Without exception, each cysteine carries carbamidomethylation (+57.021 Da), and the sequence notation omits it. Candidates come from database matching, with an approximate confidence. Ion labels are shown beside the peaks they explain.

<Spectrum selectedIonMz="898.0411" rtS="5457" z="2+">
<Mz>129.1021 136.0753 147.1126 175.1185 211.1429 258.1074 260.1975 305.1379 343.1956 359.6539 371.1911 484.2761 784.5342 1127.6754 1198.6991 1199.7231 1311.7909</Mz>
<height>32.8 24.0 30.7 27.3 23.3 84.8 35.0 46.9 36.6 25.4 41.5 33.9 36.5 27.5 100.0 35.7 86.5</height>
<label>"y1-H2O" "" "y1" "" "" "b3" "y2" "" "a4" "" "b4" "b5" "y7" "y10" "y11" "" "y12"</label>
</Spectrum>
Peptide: AADLLIADLDRLLAALK - high
Theoretical neutral mass: 1794.0615 Da; Error: +3.4 ppm; Intensity explained: 75%; Observed mass: 1794.068 Da; Residues the ladder does not order: A1-D3, D8-D10, R11-A15

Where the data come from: Sample from Hyphomicrobium sp. MC8b. Digestion enzyme: trypsin. Data were collected on Q Exactive HF.